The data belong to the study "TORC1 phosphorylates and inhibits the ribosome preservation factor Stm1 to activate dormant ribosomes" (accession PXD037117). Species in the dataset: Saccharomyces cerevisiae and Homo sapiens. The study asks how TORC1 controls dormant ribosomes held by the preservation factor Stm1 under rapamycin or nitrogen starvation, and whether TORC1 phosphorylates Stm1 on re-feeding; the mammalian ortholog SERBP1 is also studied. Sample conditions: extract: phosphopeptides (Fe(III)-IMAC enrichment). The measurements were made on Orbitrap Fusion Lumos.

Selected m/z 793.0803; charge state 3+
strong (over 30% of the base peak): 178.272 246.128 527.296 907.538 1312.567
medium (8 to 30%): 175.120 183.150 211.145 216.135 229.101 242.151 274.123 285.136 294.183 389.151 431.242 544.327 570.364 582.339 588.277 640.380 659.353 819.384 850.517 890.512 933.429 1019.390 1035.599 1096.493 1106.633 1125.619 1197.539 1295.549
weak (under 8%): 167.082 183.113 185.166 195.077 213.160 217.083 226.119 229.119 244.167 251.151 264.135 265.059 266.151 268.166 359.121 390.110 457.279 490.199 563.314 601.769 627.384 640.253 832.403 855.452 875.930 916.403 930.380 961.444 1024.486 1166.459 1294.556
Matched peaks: 175.120 is y1, 216.135 is b2, 268.166 is int IGP, 457.279 is b4, 527.296 is y5, 570.364 is b5, 627.384 is b6, 640.380 is y6, 850.517 is y8, 855.452 is y18-H3PO4 2+, 875.930 is y17 2+, 890.512 is b9-H3PO4, 907.538 is y9, 1035.599 is y10, 1106.633 is y11
Candidates: {"SKLQIGPPS(+79.97)PGEAQGPLLPSPAR": "high"}
PTMs: phosphorylation on S9; Formula: C102H170N29O34P; Calculated mass: 2376.2203 Da; Precursor neutral mass: 2376.219 Da